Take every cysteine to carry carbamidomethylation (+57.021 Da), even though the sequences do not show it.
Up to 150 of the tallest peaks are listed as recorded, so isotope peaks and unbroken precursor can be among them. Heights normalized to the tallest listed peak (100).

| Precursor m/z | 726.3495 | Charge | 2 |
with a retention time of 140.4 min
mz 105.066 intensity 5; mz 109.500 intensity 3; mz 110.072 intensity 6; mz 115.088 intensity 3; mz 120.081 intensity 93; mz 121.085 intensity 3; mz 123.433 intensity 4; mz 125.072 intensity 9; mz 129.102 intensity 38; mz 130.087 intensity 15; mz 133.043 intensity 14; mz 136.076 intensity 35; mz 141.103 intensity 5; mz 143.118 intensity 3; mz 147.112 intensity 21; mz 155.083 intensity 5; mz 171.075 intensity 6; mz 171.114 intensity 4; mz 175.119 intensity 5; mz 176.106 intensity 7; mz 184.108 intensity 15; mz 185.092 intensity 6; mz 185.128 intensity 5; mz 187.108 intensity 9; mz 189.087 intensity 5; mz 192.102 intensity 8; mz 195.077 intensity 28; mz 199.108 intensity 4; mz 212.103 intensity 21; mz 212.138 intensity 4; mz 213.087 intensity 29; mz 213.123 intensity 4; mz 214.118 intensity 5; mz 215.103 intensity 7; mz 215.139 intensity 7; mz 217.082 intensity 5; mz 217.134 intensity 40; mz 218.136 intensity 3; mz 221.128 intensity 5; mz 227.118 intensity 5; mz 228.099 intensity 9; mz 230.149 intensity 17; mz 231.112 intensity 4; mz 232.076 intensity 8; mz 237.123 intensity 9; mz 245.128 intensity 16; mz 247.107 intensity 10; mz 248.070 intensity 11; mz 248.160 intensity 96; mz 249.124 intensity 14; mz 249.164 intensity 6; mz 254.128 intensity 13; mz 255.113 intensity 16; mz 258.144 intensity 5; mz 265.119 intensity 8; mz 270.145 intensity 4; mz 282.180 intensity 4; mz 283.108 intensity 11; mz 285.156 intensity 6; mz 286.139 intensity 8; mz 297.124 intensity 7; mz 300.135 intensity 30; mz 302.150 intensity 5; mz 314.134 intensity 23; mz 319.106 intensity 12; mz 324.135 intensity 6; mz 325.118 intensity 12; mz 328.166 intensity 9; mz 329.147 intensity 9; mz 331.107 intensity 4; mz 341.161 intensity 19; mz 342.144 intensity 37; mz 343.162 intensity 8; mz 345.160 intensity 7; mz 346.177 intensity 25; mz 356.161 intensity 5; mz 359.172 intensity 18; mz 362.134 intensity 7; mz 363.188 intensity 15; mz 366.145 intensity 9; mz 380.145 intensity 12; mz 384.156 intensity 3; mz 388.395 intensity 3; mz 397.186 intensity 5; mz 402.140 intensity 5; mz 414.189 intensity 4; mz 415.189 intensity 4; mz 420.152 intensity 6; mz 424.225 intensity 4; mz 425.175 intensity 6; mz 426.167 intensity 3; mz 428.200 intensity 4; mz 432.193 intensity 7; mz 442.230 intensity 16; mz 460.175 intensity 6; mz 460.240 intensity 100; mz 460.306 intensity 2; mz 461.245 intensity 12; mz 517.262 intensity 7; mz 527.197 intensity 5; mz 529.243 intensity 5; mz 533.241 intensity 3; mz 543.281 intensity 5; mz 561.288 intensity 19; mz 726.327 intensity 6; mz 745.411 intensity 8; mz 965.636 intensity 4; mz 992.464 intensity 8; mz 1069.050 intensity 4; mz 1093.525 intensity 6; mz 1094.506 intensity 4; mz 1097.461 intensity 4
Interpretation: NPFTSCALTPDTK
How sure: very high
Modifications: only the fixed ones
Formula: C62H98N16O22S
Theoretical neutral mass: 1450.6762 Da
Matched intensity: 67%
Bond coverage: 8 of 12
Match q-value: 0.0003
Matched peaks:
460.240: y4
248.160: y2
120.081: imm(F)
217.134: PF-28 internal
129.102: y1-18
342.144: b3-17
213.087: PD internal
195.077: b2-17
346.177: PFT internal
314.134: TPD internal
212.103: b2
147.112: y1
341.161: b3-18
561.288: y5
359.172: b3
230.149: y2-18
442.230: y4-18
245.128: PF internal
130.087: y1-17
184.108: a2
363.188: y3
249.124: FT internal
133.043: imm(C(cam))
319.106: SCA internal
461.245: y4+i
248.070: SC internal
328.166: PFT-18 internal
232.076: CA internal
745.411: y7
345.160: CAL internal
432.193: SCAL internal
215.139: LT internal
185.092: PD-28 internal
1093.525: y10
249.164: y2+i
420.152: TSCA internal
171.075: TS-18 internal
543.281: y5-18
221.128: FT-28 internal
185.128: AL internal
189.087: TS internal
529.243: b5-18
217.082: DT internal
171.114: TP-28 internal
199.108: TP internal
231.112: FT-18 internal
218.136: PF-28 internal+i
121.085: imm(F)+i

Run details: Species sampled: Chlamydomonas reinhardtii. Sample conditions: strain: M32; genotype: wild type; material: isolated cilia. The protease used was trypsin. MS2 spectra: HCD, acquired on Q Exactive HF.